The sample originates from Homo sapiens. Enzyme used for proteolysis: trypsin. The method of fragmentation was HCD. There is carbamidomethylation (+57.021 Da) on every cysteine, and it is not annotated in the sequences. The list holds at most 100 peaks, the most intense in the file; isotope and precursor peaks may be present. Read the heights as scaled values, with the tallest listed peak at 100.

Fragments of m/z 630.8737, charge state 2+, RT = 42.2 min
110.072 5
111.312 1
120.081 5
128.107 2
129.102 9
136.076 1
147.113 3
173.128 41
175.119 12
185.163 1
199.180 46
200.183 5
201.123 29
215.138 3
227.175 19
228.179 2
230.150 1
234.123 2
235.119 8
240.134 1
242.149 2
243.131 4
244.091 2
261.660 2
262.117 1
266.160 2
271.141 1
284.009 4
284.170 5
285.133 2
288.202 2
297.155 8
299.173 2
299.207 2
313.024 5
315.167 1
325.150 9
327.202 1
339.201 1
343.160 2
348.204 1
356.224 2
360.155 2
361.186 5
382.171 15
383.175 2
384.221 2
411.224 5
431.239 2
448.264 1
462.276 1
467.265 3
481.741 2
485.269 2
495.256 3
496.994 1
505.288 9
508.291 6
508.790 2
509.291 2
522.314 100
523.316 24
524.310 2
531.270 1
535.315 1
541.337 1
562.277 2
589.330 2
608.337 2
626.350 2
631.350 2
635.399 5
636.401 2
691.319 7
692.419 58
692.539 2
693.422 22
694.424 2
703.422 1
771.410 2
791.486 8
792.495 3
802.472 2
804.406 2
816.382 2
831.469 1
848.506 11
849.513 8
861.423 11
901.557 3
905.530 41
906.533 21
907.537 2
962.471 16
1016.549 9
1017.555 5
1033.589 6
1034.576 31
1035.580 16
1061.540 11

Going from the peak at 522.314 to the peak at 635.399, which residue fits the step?
Observed 113.085, residue mass 113.084, matched to leucine or isoleucine (L/I).

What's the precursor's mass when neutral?
1259.733 Da, from (m/z − 1.00728) × 2.

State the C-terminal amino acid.
The residue is arginine (R).

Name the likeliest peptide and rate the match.
1. ILQ(deam)GGVGIPHIR, confident, 99%

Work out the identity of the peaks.
110.072: imm H | 175.119: y(1) | 199.180: a(2) | 200.183: a(2) isotope | 215.138: internal LQ(deam)-CO | 227.175: b(2) | 228.179: b(2) isotope | 235.119: internal PH | 243.131: internal LQ(deam) | 244.091: internal Q(deam)GG | 271.141: internal GGVG | 288.202: y(2) | 327.202: internal GVGI | 343.160: internal Q(deam)GGV | 348.204: internal IPH | 505.288: y(4)-NH3 | 522.314: y(4) | 523.316: y(4) isotope | 608.337: b(7)-H2O | 626.350: b(7) | 635.399: y(5) | 636.401: y(5) isotope | 692.419: y(6) | 693.422: y(6) isotope | 694.424: y(6) 2nd isotope | 791.486: y(7) | 792.495: y(7) isotope | 848.506: y(8) | 849.513: y(8) isotope | 905.530: y(9) | 906.533: y(9) isotope | 907.537: y(9) 2nd isotope | 1034.576: y(10) | 1035.580: y(10) isotope